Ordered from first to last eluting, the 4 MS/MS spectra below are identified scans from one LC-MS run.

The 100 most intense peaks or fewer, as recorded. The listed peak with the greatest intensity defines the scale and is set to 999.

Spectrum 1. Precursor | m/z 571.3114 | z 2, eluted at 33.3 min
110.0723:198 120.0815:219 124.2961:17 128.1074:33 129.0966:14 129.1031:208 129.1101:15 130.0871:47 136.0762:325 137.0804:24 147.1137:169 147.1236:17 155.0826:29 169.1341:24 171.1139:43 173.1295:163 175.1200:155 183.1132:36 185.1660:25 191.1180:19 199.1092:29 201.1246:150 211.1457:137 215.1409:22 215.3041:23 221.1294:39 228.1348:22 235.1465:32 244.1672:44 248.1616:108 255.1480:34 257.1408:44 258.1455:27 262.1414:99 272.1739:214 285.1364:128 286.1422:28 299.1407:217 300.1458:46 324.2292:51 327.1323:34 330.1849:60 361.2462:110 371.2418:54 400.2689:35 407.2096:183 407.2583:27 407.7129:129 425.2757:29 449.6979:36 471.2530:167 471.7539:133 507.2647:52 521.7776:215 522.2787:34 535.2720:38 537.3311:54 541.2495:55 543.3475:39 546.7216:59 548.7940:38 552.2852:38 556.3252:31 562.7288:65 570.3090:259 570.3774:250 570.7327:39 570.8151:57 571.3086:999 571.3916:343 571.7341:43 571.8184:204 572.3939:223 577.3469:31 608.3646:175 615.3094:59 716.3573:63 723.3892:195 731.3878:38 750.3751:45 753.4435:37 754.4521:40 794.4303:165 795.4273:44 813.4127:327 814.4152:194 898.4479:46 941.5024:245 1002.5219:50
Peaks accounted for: 571.3086 is prec^2+; 941.5024 is y8; 120.0815 is Imm-F; 521.7776 is y9^2+; 129.1031 is y1-H2O; 110.0723 is Imm-H; 723.3892 is y6; 608.3646 is y5; 147.1137 is y1; 471.2530 is y8^2+; 794.4303 is y7; 173.1295 is a2; 201.1246 is b2; 471.7539 is y8^2+ isotope; 330.1849 is b3-H2O; 537.3311 is y4; 130.0871 is y1-NH3; 795.4273 is y7 isotope; 244.1672 is y2; 183.1132 is b2-H2O; 400.2689 is y3; 522.2787 is y9^2+ isotope
Peptide call: VTFADAHRPK, probability 99%
Mass error: +3.7 ppm
Taxon: Homo sapiens

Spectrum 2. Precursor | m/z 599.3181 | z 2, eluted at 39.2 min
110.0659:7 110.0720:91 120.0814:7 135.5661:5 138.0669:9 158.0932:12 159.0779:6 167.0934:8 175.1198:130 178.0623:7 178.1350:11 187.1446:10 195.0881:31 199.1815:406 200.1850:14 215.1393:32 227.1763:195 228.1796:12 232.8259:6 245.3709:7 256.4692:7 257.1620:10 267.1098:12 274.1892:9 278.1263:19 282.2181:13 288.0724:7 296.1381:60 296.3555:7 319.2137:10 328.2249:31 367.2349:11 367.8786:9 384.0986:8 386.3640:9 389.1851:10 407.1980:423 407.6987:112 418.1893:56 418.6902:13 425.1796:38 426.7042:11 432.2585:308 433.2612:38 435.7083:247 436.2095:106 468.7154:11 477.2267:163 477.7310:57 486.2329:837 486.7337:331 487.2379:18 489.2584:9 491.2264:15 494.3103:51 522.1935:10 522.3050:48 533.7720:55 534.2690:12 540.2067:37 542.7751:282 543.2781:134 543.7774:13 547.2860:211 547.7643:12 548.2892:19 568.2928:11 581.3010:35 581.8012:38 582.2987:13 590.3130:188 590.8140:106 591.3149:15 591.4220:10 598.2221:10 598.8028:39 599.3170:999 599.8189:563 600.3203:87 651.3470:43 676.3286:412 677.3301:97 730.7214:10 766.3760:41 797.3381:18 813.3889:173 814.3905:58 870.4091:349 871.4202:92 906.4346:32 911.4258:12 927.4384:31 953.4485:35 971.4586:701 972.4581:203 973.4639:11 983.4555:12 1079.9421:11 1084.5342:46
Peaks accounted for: 599.3170 is prec^2+; 486.2329 is y9^2+; 971.4586 is y9; 599.8189 is prec^2+ isotope; 407.1980 is y7^2+; 676.3286 is y6; 199.1815 is a2; 870.4091 is y8; 486.7337 is y9^2+ isotope; 432.2585 is y4; 542.7751 is y10^2+; 435.7083 is y8^2+; 547.2860 is y5; 972.4581 is y9 isotope; 227.1763 is b2; 590.3130 is prec-H2O^2+; 813.3889 is y7; 477.2267 is y9-H2O^2+; 543.2781 is y10^2+ isotope; 175.1198 is y1; 407.6987 is y7^2+ isotope; 436.2095 is y8^2+ isotope; 590.8140 is prec-H2O^2+ isotope; 677.3301 is y6 isotope; 871.4202 is y8 isotope; 110.0720 is Imm-H; 600.3203 is prec^2+ 2nd isotope; 296.1381 is TGH internal; 814.3905 is y7 isotope; 477.7310 is y9-H2O^2+ isotope; 533.7720 is y10-H2O^2+; 494.3103 is a5; 522.3050 is b5; 1084.5342 is y10; 651.3470 is b6; 766.3760 is b7; 425.1796 is TGHE internal; 433.2612 is y4 isotope; 953.4485 is y9-H2O; 906.4346 is b9-H2O; 215.1393 is LT internal; 328.2249 is b3; 195.0881 is GH internal; 278.1263 is TGH-H2O internal; 548.2892 is y5 isotope; 487.2379 is y9^2+ 2nd isotope; 591.3149 is prec-H2O^2+ 2nd isotope; 200.1850 is a2 isotope; 543.7774 is y10^2+ 2nd isotope; 228.1796 is b2 isotope; 534.2690 is y10-H2O^2+ isotope; 267.1098 is HE internal; 158.0932 is y1-NH3; 367.2349 is b4-H2O; 426.7042 is y8-H2O^2+; 973.4639 is y9 2nd isotope; 187.1446 is LT-CO internal; 257.1620 is y2-NH3; 274.1892 is y2; 167.0934 is GH-CO internal; 159.0779 is TG internal
Peptide call: LLTGHEDGTVR, probability 99%
Mass error: +5.6 ppm

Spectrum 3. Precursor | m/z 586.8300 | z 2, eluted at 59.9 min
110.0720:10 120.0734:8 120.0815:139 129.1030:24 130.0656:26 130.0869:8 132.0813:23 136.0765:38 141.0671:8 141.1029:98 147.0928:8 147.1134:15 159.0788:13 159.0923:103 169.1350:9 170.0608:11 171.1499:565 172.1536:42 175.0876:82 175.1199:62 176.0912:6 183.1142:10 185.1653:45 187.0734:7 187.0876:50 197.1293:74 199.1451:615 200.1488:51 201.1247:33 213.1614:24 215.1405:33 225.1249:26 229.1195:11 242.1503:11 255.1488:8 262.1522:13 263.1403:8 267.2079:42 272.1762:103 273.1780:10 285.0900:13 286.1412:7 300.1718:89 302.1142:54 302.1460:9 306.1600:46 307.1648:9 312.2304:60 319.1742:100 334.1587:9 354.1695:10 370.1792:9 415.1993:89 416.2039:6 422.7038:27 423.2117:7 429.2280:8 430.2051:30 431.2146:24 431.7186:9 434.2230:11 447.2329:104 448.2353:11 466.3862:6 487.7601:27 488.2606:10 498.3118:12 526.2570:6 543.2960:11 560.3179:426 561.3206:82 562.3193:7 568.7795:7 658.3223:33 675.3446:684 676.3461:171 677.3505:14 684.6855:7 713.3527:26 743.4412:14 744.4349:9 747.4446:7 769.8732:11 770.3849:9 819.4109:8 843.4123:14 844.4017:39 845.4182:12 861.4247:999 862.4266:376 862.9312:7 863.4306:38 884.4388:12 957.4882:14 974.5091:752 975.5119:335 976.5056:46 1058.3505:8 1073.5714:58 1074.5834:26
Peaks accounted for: 861.4247 is y7; 974.5091 is y8; 675.3446 is y6; 199.1451 is b2; 171.1499 is a2; 560.3179 is y5; 862.4266 is y7 isotope; 975.5119 is y8 isotope; 676.3461 is y6 isotope; 447.2329 is y4; 272.1762 is IW-CO internal; 159.0923 is Imm-W; 319.1742 is y3; 415.1993 is IWD internal; 300.1718 is IW internal; 561.3206 is y5 isotope; 175.1199 is y1; 312.2304 is b3; 1073.5714 is y9; 302.1142 is WD internal; 200.1488 is b2 isotope; 185.1653 is VI-CO internal; 172.1536 is a2 isotope; 844.4017 is y7-NH3; 863.4306 is y7 2nd isotope; 201.1247 is DL-CO internal; 658.3223 is y6-NH3; 430.2051 is y4-NH3; 422.7038 is y7-NH3^2+; 487.7601 is y8^2+; 1074.5834 is y9 isotope; 431.2146 is y7^2+; 213.1614 is VI internal; 957.4882 is y8-NH3; 677.3505 is y6 2nd isotope; 843.4123 is y7-H2O; 262.1522 is y2; 498.3118 is b4; 448.2353 is y4 isotope; 229.1195 is DL internal; 242.1503 is LQ internal; 543.2960 is y5-NH3; 488.2606 is y8^2+ isotope; 273.1780 is IW-CO internal isotope; 302.1460 is y3-NH3; 431.7186 is y7^2+ isotope; 562.3193 is y5 2nd isotope; 416.2039 is IWD internal isotope
Peptide call: VVIWDLQGSR, probability 99%
Mass error: +8.9 ppm
Taxon: Homo sapiens

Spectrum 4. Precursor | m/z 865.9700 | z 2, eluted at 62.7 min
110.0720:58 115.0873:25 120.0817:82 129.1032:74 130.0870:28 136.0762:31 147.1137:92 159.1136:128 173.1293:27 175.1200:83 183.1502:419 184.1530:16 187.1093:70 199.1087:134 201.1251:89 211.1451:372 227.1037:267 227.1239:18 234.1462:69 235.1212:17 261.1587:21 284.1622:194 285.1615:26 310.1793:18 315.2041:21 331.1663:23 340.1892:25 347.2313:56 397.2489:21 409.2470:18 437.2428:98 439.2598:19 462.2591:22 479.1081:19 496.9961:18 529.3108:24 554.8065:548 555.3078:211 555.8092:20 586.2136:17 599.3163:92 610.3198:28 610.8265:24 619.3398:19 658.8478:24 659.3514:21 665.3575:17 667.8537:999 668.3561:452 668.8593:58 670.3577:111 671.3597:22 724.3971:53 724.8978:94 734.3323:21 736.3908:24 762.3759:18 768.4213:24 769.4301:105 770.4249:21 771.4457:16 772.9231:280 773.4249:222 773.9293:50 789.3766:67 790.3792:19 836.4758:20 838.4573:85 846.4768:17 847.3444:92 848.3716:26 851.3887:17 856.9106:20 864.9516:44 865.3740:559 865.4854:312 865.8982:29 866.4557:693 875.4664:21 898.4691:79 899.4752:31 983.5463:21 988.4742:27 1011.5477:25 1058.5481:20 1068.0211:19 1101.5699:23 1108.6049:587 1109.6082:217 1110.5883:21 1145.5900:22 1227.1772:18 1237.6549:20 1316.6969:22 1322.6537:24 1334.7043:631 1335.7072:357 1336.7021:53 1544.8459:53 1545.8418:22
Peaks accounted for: 667.8537 is y12^2+; 1334.7043 is y12; 1108.6049 is y10; 554.8065 is y10^2+; 668.3561 is y12^2+ isotope; 183.1502 is PL-CO internal; 211.1451 is PL internal; 1335.7072 is y12 isotope; 772.9231 is y14^2+; 227.1037 is PE internal; 773.4249 is y14^2+ isotope; 1109.6082 is y10 isotope; 555.3078 is y10^2+ isotope; 284.1622 is b3; 199.1087 is PE-CO internal; 159.1136 is a2; 670.3577 is y6; 769.4301 is y7; 437.2428 is PLPE internal; 147.1137 is y1; 599.3163 is y5; 201.1251 is LS internal; 898.4691 is y8; 129.1032 is y1-H2O; 187.1093 is b2; 234.1462 is y2; 110.0720 is Imm-H; 668.8593 is y12^2+ 2nd isotope; 347.2313 is y3; 1544.8459 is y14; 724.3971 is y13^2+; 1336.7021 is y12 2nd isotope; 773.9293 is y14^2+ 2nd isotope; 899.4752 is y8 isotope; 130.0870 is y1-NH3; 610.3198 is y11-H2O^2+; 173.1293 is LS-CO internal; 340.1892 is LPE internal; 1011.5477 is y9; 610.8265 is y11-H2O^2+ isotope; 658.8478 is y12-H2O^2+; 462.2591 is y4; 1316.6969 is y12-H2O; 671.3597 is y6 isotope; 1545.8418 is y14 isotope; 659.3514 is y12-H2O^2+ isotope; 397.2489 is b4; 1237.6549 is y11; 555.8092 is y10^2+ 2nd isotope; 439.2598 is PLEV internal; 665.3575 is PEPLEV internal; 184.1530 is PL-CO internal isotope
Peptide call: SVPLPEPLEVAHDLSK, probability 90%
Mass error: +0.2 ppm
Taxon: Homo sapiens

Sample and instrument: The sample was taken from Homo sapiens. Ions fragmented via HCD.